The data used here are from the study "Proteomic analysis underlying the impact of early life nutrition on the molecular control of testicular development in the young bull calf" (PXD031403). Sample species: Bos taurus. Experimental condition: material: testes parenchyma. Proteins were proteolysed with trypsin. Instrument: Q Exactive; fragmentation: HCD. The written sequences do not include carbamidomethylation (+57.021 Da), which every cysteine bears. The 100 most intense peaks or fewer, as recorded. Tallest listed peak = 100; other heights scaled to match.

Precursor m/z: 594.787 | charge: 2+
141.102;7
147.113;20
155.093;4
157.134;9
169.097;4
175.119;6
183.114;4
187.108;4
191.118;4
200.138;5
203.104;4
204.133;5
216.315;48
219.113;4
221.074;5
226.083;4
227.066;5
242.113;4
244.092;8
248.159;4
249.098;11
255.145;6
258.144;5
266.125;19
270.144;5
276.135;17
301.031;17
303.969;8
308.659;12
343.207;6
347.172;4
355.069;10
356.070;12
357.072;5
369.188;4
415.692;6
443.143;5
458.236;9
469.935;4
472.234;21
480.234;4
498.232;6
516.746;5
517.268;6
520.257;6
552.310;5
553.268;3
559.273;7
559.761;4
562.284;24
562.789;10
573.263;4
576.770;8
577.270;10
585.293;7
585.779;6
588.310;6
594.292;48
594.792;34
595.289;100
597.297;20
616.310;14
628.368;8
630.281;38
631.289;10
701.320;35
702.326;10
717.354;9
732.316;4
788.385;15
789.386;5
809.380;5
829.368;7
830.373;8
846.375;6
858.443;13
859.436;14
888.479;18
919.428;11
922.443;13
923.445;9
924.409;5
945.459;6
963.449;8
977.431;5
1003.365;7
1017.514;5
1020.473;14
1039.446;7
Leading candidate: APTMAEASAPSR [90%]
Chemical formula: C48H81N15O18S | Monoisotopic mass: 1187.5605 Da | Explained intensity: 11% | Bond coverage: 9 of 11 | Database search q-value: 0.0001 | Protein: MAGE domain-containing protein (LOC789863, A0A3Q1MHK1) | Location: 323-334
Assignments: 788.385 = y8, 1020.473 = y10, 919.428 = y9, 717.354 = y7, 830.373 = b9, 141.102 = a2, 559.273 = y11^2, 517.268 = y5, 175.119 = y1, 588.310 = y6, 585.779 = p-18^2, 270.144 = b3, 789.386 = y8+i, 169.097 = b2